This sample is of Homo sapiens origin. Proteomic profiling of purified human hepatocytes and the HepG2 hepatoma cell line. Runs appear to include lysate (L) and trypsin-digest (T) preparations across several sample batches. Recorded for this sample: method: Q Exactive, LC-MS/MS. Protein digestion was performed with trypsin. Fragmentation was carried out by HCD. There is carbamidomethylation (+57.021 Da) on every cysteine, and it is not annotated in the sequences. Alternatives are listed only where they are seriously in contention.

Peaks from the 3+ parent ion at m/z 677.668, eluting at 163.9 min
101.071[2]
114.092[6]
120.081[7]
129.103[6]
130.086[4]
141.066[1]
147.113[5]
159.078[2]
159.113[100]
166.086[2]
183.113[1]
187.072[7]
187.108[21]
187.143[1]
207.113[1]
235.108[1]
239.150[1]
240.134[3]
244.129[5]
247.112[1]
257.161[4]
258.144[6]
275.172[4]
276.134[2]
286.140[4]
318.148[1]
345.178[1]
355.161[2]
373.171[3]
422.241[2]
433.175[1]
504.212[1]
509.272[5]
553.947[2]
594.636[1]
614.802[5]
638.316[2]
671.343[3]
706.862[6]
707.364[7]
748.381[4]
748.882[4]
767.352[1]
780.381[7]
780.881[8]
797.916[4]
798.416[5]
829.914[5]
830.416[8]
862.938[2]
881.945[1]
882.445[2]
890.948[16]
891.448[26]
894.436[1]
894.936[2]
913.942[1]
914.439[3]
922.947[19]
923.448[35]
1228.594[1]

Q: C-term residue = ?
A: It is lysine (K).

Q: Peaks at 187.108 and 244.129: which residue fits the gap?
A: The peaks are 57.021 apart, matching glycine (G) with residue mass 57.021.

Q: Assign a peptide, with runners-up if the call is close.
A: SVGEVM(ox)AIGRTFEESFQK (0.99)

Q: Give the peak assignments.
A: a2 159.11; y16^2 iso1 923.45; y16-CH4SO^2 iso1 891.45; b2 187.11; y16^2 922.95; y16-CH4SO^2 890.95; y13^2 iso1 780.88; y14^2 iso1 830.42; y12^2 iso1 707.36; imm F 120.08; y13^2 780.38; internal GE 187.07; y2-NH3 258.14; y12^2 706.86; y1-H2O 129.10; y14^2 829.91; y1 147.11; y14-CH4SO^2 iso1 798.42; y4 509.27; b3 244.13; y10^2 614.80; internal VGE 286.14; y2 275.17; y13-CH4SO^2 iso1 748.88; y13-CH4SO^2 748.38; y14-CH4SO^2 797.92; y1-NH3 130.09; y2-H2O 257.16; y11^2 671.34; b4 373.17; y5 638.32; internal GE-CO 159.08; y3 422.24; y15^2 iso1 894.94; imm Q 101.07; b4-H2O 355.16; internal FQ 276.13; y16-H2O^2 913.94; internal VM(ox) 247.11; y6 767.35; a4 345.18; y15^2 894.44; internal GEVM(ox) 433.18; y10 1228.59; internal SF-CO 207.11; internal VM(ox)A 318.15; internal SF 235.11

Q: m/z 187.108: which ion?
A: You are looking at b2 at m/z 187.108, which corresponds to the first 2 residues (SV), charge 1+.